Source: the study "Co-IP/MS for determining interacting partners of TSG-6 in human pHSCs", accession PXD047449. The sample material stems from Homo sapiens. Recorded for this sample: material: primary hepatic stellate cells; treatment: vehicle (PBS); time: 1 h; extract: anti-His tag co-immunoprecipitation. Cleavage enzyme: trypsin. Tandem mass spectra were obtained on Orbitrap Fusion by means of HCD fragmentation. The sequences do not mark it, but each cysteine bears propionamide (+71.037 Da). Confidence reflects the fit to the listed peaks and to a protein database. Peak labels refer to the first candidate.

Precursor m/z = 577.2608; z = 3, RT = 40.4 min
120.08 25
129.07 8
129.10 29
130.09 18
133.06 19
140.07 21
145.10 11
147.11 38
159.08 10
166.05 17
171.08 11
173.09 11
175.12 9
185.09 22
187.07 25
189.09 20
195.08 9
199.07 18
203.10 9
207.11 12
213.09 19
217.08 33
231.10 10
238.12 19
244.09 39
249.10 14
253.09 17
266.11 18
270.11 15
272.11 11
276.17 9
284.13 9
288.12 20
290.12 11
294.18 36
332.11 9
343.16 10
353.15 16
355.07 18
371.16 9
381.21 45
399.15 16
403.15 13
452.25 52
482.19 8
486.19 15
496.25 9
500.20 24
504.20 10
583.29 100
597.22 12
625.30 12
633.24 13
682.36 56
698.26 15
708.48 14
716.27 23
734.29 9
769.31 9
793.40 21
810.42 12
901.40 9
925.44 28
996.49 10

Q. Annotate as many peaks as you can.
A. immonium F 120.08, y1-H2O 129.10, y1-NH3 130.09, internal TA-CO 145.10, y1 147.11, internal AS 159.08, internal TA 173.09, internal AD 187.07, internal DT-CO 189.09, internal DT-H2O 199.07, a2 203.10, b2-H2O 213.09, internal DT 217.08, b2 231.10, internal DQ 244.09, internal TAD-H2O 270.11, internal MAS-H2O 272.11, y2-H2O 276.17, b3-H2O 284.13, internal TAD 288.12, internal MAS 290.12, y2 294.18, internal DTD 332.11, internal DQV 343.16, y3 381.21, b4-H2O 399.15, internal ADTD 403.15, y4 452.25, b5-H2O 500.20, y5 583.29, b6 633.24, y6 682.36, b7-H2O 716.27, b7 734.29, y7-NH3 793.40, y7 810.42, y8 925.44, y9 996.49

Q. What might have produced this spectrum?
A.
1) ETADTDTADQVMASFK: 99%